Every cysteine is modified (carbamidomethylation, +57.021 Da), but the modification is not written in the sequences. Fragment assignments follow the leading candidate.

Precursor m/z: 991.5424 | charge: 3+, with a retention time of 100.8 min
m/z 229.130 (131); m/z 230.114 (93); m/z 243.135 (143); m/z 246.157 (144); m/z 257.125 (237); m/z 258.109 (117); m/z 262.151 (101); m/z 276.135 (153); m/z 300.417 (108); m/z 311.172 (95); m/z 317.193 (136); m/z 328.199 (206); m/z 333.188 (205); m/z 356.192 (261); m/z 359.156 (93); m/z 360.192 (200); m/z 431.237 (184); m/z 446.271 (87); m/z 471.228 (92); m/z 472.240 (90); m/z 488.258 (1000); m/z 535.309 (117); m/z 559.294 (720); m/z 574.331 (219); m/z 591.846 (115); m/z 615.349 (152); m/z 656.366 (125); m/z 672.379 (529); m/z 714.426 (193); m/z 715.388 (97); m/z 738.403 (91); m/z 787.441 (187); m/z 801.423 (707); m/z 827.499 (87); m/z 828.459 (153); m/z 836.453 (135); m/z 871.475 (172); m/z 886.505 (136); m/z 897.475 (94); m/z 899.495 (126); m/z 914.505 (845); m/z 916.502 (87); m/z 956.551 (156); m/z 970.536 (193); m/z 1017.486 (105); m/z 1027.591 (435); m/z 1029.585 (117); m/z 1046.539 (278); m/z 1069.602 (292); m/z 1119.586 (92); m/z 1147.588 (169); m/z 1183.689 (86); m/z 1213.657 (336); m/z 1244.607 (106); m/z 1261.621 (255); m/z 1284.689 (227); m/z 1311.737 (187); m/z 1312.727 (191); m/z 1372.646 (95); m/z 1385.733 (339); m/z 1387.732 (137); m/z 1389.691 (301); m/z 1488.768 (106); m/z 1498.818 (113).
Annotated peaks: 246.157: y2 +AR | 317.193: y3 +A | 431.237: y4 +N | 488.258: y5 +G | 559.294: y6 +A | 672.379: y7 +L | 801.423: y8 +E | 914.505: y9 +L | 1027.591: y10 +I | 356.192: b5 | 828.459: b9 | 899.495: b10 +A | 970.536: b11 +A | 1069.602: b12 +V | 229.130: y2-NH3 | 471.228: y5-NH3 | 897.475: y9-NH3 | 328.199: a5 | 243.135: internal EI | 257.125: internal NAA | 360.192: internal PVY | 615.349: internal PVYLAA
Putative peptide: VGAGAPVYLAAVLWYLTAEILELAGNAAR, almost certain, 99%
PTMs: none
Formula: C139H218N34O38
Error: -4.0 ppm
Explained intensity: 53%
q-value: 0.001
Precursor neutral mass: 2971.605 Da
Residues whose order the peaks leave open: V1-A5, P6-L9, L13-E19, A28-R29

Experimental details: Sample conditions: organism: Leucoraja erinacea (little skate); material: ampullae of Lorenzini hydrogel; extract: tryptic digest, MCX solid phase extraction. Digestion: trypsin. Dissociation method: HCD.